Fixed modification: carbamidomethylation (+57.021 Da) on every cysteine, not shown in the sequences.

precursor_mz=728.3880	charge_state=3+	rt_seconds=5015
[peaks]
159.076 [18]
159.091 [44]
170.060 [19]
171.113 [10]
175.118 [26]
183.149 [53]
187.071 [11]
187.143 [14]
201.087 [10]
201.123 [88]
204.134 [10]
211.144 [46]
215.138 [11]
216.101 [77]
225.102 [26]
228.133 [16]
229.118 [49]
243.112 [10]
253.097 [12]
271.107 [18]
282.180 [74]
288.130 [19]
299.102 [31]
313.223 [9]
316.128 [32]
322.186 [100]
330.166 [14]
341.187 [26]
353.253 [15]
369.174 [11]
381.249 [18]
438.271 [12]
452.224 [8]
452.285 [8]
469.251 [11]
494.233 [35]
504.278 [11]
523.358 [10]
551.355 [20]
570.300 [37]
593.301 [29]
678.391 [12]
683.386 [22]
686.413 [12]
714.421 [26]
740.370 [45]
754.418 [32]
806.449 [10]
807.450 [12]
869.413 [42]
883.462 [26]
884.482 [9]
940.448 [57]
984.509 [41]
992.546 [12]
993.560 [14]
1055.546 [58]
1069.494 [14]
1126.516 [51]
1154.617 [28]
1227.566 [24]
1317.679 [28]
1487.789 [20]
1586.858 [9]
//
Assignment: WEPLAVGLYVATEALTQHGK - almost certain
Modifications: none | Molecular formula: C101H155N25O29 | Calculated mass: 2182.1423 Da | Precursor error: -0.0 ppm | Bond coverage: 13 of 19 | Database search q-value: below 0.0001 | From protein: Uncharacterized protein (PHATRDRAFT_50441, B7GE47) | Protein's organism: Phaeodactylum tricornutum | Neutral mass: 2182.142 Da | Order not shown by the fragments: W1-E2, P3-A5, G7-L8, Q17-H18, G19-K20
Peak assignments: 159.091 immonium W | 204.134 y2 | 228.133 int AVG | 282.180 int PLA | 288.130 a2 | 316.128 b2 | 381.249 int PLAV | 438.271 int PLAVG | 452.224 y4-17 | 469.251 y4 | 551.355 int PLAVGL | 570.300 y5 | 683.386 y6 | 754.418 y7 | 883.462 y8 | 984.509 y9 | 1055.546 y10 | 1154.617 y11 | 1317.679 y12 | 1487.789 y14 | 1586.858 y15

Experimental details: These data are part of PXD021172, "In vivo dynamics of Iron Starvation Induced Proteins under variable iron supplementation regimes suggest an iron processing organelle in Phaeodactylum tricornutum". Source organism: Phaeodactylum tricornutum. Sample conditions: material: cells. Protease: trypsin. Tandem mass spectra were obtained on Q Exactive Plus.